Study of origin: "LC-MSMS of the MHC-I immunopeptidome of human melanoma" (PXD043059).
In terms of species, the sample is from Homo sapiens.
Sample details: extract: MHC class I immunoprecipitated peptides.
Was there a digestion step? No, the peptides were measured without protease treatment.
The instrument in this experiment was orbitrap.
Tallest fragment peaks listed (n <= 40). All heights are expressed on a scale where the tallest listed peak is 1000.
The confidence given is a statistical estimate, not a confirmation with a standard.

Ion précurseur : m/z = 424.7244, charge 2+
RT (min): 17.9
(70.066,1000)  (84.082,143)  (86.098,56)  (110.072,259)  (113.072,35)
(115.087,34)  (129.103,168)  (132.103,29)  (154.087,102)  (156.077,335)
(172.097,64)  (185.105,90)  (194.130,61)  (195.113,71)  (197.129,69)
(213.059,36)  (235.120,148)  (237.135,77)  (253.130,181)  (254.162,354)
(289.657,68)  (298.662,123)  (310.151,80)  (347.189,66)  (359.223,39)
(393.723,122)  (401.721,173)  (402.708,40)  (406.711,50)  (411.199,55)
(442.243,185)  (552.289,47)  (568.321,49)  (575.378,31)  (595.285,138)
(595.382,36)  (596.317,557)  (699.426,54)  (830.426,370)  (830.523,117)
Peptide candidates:
1) PRPSTGPH, confident, 99%
PTMs: none | Formula: C36H57N13O11 | Monoisotopic mass: 847.4300 Da | Precursor mass error: +4.9 ppm | Bond coverage: 5 of 7 | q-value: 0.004 | Neutral mass: 847.434 Da | Order taken from the database: P1-R2, P3-S4
Fragment assignments:
immonium P: 70.066
b6: 596.317
b2: 254.162
y1: 156.077
immonium H: 110.072
internal RPST: 442.243
y2: 253.130
y2-H2O: 235.120
y6: 595.285
b6^2: 298.662
y3: 310.151
b2-NH3: 237.135
b6-H2O^2: 289.657
b7^2: 347.189
y4: 411.199
a6: 568.321